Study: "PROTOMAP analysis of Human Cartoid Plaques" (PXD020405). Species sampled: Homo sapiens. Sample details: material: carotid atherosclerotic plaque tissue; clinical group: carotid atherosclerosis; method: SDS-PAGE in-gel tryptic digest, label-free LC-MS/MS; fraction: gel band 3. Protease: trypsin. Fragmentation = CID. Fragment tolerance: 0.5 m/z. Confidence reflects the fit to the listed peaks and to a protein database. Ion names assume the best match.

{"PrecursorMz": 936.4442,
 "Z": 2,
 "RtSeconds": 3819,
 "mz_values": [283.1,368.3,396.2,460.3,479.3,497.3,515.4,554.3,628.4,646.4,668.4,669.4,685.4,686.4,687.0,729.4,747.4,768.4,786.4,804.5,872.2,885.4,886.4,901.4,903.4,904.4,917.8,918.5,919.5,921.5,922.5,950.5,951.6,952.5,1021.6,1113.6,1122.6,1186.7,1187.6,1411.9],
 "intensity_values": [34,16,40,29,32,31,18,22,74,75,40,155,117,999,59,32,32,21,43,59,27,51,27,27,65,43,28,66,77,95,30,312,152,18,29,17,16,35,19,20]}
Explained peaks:
y4	460.3
y6 +PQ	685.4
y9 +PPA	950.5
y10 +A	1021.6
y11 +T	1122.6
b9	921.5
b12 +PPA	1186.7
y6-NH3	668.4
b9-H2O	903.4
b9 isotope	922.5
y9 isotope	951.6
b12 isotope	1187.6
Interpretation: ALQDM[Oxidation]SSTAPPAPQPSTR picked at isotope +1 (60%); ALQ[Deamidated]DM[Oxidation]SSTAPPAPQPSTR (5%)